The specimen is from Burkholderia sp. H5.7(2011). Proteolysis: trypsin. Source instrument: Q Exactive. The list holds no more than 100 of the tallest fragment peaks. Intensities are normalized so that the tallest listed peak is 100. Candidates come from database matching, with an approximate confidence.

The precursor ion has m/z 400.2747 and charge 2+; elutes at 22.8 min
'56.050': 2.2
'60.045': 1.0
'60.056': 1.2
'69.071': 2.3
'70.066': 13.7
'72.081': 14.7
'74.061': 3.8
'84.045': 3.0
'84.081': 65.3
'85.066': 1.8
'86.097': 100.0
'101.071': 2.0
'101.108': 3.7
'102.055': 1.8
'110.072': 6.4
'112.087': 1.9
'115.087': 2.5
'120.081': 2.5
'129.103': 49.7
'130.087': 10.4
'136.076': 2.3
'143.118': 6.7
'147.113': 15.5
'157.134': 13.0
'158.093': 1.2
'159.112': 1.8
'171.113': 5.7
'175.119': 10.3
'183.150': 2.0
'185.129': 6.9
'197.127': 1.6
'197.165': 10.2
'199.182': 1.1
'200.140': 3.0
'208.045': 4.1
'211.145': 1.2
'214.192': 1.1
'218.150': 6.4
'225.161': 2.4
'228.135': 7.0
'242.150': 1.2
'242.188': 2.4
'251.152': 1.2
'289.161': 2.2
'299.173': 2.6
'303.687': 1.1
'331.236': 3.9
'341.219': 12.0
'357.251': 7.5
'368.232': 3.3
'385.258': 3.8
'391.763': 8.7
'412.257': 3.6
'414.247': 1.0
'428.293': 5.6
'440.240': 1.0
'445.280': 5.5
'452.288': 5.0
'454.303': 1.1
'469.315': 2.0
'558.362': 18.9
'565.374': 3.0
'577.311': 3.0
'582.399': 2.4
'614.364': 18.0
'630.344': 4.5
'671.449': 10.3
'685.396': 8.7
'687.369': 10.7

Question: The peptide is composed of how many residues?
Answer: Peptide length = 7 residues.

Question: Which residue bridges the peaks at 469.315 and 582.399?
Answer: The difference is 113.084, which corresponds to leucine or isoleucine (L/I), residue mass 113.084.

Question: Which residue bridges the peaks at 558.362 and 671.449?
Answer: The gap equals 113.087 and corresponds to leucine or isoleucine (L/I), which has a residue mass of 113.084.

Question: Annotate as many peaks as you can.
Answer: y1 = 147.113, y2 = 218.150, y3 = 331.236, y4 = 445.280, y5 = 558.362, y6 = 671.449, b2 = 242.188, b4 = 469.315, b5 = 582.399, y1-H2O = 129.103, y1-NH3 = 130.087, y2-H2O = 200.140, b2-NH3 = 225.161, b4-NH3 = 452.288, b5-NH3 = 565.374, a1 = 101.108, a2 = 214.192, p-NH3²⁺ = 391.763, int NLA = 299.173, int IIN = 341.219, int INLA = 412.257, int IINL = 454.303, immonium K-NH3 = 84.081, immonium L/I = 86.097

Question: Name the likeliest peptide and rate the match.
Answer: KIINLAK
Estimated confidence: confident, 99%
Probably co-isolated: IAGATPIR/2 at m/z 399.75, with y1 = 175.119, b2 = 185.129, b3 = 242.150, y3 = 385.258, y6 = 614.364, y7 = 685.396